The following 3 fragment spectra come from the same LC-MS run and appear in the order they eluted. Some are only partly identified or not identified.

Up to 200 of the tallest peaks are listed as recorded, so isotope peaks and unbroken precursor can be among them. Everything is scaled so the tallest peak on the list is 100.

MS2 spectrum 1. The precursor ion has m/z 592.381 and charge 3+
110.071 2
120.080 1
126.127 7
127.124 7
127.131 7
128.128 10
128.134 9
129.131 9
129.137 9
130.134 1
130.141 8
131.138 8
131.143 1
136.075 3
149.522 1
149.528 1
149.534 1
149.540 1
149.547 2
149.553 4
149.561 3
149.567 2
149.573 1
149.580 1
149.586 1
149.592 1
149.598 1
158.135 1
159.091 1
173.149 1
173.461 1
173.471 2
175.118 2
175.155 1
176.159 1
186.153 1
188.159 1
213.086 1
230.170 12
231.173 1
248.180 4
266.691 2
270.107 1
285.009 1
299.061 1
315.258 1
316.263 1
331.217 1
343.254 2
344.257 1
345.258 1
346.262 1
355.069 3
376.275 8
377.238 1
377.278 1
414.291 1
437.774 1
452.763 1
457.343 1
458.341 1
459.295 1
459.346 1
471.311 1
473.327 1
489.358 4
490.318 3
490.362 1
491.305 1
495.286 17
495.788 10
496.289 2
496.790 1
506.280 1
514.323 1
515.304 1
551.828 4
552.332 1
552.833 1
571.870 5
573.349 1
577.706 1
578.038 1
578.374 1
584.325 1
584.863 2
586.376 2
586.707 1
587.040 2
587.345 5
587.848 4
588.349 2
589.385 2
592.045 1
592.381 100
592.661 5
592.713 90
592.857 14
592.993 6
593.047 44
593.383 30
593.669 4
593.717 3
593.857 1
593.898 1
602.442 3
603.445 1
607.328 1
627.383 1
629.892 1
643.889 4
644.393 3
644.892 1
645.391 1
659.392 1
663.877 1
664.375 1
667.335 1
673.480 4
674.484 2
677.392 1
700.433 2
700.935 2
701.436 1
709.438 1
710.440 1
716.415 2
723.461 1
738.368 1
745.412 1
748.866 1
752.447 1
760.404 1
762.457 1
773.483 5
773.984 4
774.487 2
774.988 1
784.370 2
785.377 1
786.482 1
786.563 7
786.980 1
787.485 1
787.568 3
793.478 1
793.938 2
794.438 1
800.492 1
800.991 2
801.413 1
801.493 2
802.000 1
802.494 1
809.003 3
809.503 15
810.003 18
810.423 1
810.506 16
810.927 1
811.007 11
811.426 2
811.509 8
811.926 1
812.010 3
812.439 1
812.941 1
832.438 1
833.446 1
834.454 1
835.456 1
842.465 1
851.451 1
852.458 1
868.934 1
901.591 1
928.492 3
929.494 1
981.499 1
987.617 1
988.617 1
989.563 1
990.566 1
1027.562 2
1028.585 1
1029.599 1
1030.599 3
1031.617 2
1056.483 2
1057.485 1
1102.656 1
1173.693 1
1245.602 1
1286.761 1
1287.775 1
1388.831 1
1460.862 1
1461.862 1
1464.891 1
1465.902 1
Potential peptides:
#1 [+229.1629]-TK[+229.1629]E[+57.0215]DIALLK[+229.1629] (prob. 90%)
Theoretical neutral mass: 1774.1173 Da | Bond coverage: 7 of 8 | Protein: beta-glucosidase (CTHT_0070390, G0SHK8) | Protein positions: 58-66
Assigned peaks: 126.127: reporter; 127.124: reporter; 127.131: reporter; 128.128: reporter; 128.134: reporter; 129.131: reporter; 129.137: reporter; 130.134: reporter; 130.141: reporter; 131.138: reporter; 131.143: reporter; 230.170: tag ion; 231.173: tag ion M+1; 331.217: b1; 376.275: y1; 377.278: y1 M+1; 437.774: b3^2; 489.358: y2; 490.362: y2 M+1; 495.286: b4^2; 495.788: b4^2 M+1; 496.289: b4^2 M+2; 496.790: b4^2 M+3; 551.828: b5^2; 552.332: b5^2 M+1; 552.833: b5^2 M+2; 586.376: p-H2O^3; 586.707: p-H2O^3 M+1; 587.040: p-H2O^3 M+2; 587.345: b6^2; 587.848: b6^2 M+1; 588.349: b6^2 M+2; 592.381: p^3; 592.713: p^3 M+1; 593.047: p^3 M+2; 593.383: p^3 M+3; 602.442: y3; 603.445: y3 M+1; 643.889: b7^2; 644.393: b7^2 M+1; 644.892: b7^2 M+2; 645.391: b7^2 M+3; 673.480: y4; 674.484: y4 M+1; 700.433: b8^2; 700.935: b8^2 M+1; 701.436: b8^2 M+2; 786.563: y5; 787.568: y5 M+1; 901.591: y6; 989.563: b4; 990.566: b4 M+1; 1102.656: b5; 1173.693: b6; 1286.761: b7; 1287.775: b7 M+1

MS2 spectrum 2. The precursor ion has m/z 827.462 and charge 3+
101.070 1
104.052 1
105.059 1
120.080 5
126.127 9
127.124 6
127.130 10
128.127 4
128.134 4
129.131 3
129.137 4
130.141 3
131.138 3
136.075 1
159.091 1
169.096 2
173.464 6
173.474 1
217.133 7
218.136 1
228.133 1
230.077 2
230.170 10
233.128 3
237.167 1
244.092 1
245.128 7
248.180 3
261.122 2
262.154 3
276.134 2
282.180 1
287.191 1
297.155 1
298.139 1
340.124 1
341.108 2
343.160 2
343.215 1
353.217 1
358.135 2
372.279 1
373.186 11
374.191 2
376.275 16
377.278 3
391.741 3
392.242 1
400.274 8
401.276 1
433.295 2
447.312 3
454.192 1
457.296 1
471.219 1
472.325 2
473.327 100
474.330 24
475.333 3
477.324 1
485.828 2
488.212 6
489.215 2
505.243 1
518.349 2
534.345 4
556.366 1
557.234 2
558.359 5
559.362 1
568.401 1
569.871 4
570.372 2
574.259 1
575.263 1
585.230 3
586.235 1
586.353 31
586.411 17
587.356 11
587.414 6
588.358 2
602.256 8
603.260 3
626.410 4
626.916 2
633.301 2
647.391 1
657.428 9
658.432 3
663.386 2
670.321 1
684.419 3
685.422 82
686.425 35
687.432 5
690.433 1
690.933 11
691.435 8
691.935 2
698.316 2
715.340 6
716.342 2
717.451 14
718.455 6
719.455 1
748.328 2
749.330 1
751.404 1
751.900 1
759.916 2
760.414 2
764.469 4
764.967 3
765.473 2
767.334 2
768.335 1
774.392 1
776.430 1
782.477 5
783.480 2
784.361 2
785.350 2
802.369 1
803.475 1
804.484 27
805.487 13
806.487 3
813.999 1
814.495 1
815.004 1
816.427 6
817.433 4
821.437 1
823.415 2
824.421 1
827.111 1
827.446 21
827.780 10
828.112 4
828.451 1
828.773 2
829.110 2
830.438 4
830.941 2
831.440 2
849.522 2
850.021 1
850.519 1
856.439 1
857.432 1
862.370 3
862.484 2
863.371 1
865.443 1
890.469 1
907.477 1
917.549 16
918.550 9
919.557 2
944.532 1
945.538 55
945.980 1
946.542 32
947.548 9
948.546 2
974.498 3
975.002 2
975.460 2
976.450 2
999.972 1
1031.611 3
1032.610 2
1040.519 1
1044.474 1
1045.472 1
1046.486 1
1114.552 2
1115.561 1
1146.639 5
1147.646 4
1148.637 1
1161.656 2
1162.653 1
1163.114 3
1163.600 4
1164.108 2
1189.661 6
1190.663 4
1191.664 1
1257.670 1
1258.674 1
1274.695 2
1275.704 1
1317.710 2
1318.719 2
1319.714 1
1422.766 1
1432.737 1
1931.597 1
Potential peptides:
#1 [+229.1629]-GLWVPYP[+15.9949]FQNNLSMLPK[+229.1629] picked at isotope +2 (prob. 50%)
#2 [+229.1629]-GLWVPYPFQNNLSM[+15.9949]LPK[+229.1629] picked at isotope +2 (prob. 45%)
Localization is not certain.
Protein: UDP-galactopyranose mutase-like protein (CTHT_0002740, G0RZF1) | Protein positions: 97-113
Assigned peaks (best match): 101.070: Q immonium; 104.052: M immonium; 120.080: F immonium; 126.127: reporter; 127.124: reporter; 127.130: reporter; 128.127: reporter; 128.134: reporter; 129.131: reporter; 129.137: reporter; 130.141: reporter; 131.138: reporter; 136.075: Y immonium; 159.091: W immonium; 228.133: internal NL; 230.170: tag ion; 233.128: internal PY-CO; 237.167: y2^2; 261.122: internal PY; 276.134: internal FQ; 287.191: b1; 372.279: a2; 376.275: y1; 377.278: y1 M+1; 400.274: b2; 401.276: b2 M+1; 473.327: y2; 474.330: y2 M+1; 475.333: y2 M+2; 558.359: a3; 559.362: a3 M+1; 568.401: y3-H2O; 586.353: b3; 586.411: y3; 587.356: b3 M+1; 587.414: y3 M+1; 588.358: b3 M+2; 657.428: a4; 658.432: a4 M+1; 685.422: b4; 686.425: b4 M+1; 687.432: b4 M+2; 717.451: y4; 718.455: y4 M+1; 719.455: y4 M+2; 764.469: b5-H2O; 765.473: b5-H2O M+1; 782.477: b5; 783.480: b5 M+1; 804.484: y5; 805.487: y5 M+1; 806.487: y5 M+2; 945.538: b6; 946.542: b6 M+1; 947.548: b6 M+2; 948.546: b6 M+3; 1031.611: y7; 1032.610: y7 M+1

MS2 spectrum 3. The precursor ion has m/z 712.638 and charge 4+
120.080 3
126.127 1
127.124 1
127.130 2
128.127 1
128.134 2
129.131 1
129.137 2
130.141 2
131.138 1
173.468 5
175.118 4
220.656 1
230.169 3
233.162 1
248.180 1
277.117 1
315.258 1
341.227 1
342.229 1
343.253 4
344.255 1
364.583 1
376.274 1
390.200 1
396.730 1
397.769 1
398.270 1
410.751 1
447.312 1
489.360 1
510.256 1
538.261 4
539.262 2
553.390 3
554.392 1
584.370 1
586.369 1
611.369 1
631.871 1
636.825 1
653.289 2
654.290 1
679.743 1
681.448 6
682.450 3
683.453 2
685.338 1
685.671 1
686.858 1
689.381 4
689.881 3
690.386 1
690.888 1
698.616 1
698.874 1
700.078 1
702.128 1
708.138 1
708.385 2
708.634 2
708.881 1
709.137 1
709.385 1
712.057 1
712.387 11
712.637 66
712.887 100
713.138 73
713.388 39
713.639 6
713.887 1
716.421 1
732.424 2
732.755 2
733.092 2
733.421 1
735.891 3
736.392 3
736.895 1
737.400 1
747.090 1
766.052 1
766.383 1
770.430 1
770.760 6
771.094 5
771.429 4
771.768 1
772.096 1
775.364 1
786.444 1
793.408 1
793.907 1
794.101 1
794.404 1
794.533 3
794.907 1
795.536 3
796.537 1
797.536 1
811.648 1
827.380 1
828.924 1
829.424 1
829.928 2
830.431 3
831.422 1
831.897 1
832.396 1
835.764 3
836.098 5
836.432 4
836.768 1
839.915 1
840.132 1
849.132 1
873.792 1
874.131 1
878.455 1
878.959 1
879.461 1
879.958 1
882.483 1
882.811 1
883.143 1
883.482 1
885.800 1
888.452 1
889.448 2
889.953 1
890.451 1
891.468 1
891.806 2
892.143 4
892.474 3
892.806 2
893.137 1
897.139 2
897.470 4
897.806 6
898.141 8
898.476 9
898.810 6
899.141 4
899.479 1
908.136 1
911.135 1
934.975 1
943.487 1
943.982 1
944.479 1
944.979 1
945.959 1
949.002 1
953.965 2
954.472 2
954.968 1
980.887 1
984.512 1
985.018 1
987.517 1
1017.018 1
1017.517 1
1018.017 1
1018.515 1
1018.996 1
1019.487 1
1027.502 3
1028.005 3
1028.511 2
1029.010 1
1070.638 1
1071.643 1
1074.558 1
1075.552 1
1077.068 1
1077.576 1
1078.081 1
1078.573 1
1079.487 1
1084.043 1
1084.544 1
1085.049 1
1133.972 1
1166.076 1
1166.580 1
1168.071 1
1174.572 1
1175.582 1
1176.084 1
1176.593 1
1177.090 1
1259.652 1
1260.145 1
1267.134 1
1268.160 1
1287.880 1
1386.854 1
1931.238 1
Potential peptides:
#1 [+229.1629]-LPLQIFEVADVVFK[+229.1629]DDSFER and a sodium ion in place of a proton (+21.982 Da), position not fixed by the fragments (prob. 90%)
Protein: phenylalanine--tRNA ligase (CTHT_0024970, G0S5P2) | Protein positions: 463-482
Assigned peaks: 120.080: F immonium; 126.127: reporter; 127.124: reporter; 127.130: reporter; 128.127: reporter; 128.134: reporter; 129.131: reporter; 129.137: reporter; 130.141: reporter; 131.138: reporter; 175.118: y1; 230.169: tag ion; 315.258: a1; 343.253: b1; 344.255: b1 M+1; 538.261: y4; 539.262: y4 M+1; 553.390: b3; 554.392: b3 M+1; 636.825: y8^2; 653.289: y5; 654.290: y5 M+1; 681.448: b4; 682.450: b4 M+1; 683.453: b4 M+2; 685.338: y15^3; 685.671: y15^3 M+1; 708.138: p-H2O^4; 708.385: p-NH3^4; 708.634: p-NH3^4 M+1; 708.881: p-NH3^4 M+2; 709.137: p-NH3^4 M+3; 712.637: p^4; 712.887: p^4 M+1; 713.138: p^4 M+2; 713.388: p^4 M+3; 735.891: y10^2; 736.392: y10^2 M+1; 736.895: y10^2 M+2; 737.400: y10^2 M+3; 793.408: y11^2; 793.907: y11^2 M+1; 794.404: y11^2 M+2; 794.533: b5; 794.907: y11^2 M+3; 795.536: b5 M+1; 796.537: b5 M+2; 797.536: b5 M+3; 828.924: y12^2; 829.424: y12^2 M+1; 829.928: y12^2 M+2; 830.431: y12^2 M+3; 835.764: y19^3; 836.098: y19^3 M+1; 836.432: y19^3 M+2; 836.768: y19^3 M+3; 878.455: y13^2; 878.959: y13^2 M+1; 879.461: y13^2 M+2; 879.958: y13^2 M+3; 953.965: y14^2; 954.472: y14^2 M+1; 954.968: y14^2 M+2; 1018.996: y15-NH3^2; 1027.502: y15^2; 1028.005: y15^2 M+1; 1028.511: y15^2 M+2; 1029.010: y15^2 M+3; 1084.043: y16^2; 1084.544: y16^2 M+1; 1085.049: y16^2 M+2

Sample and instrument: Derived from Thermochaetoides thermophila. Sample conditions: strain: CGMCC 3.17990; material: mycelium; medium: CCM medium; time: 3 days growth; temperature: 30, 50 and 55 °C mixed in one TMT set; fraction: 8. Protease: trypsin. The instrument was Q Exactive Plus, and the fragmentation method was HCD.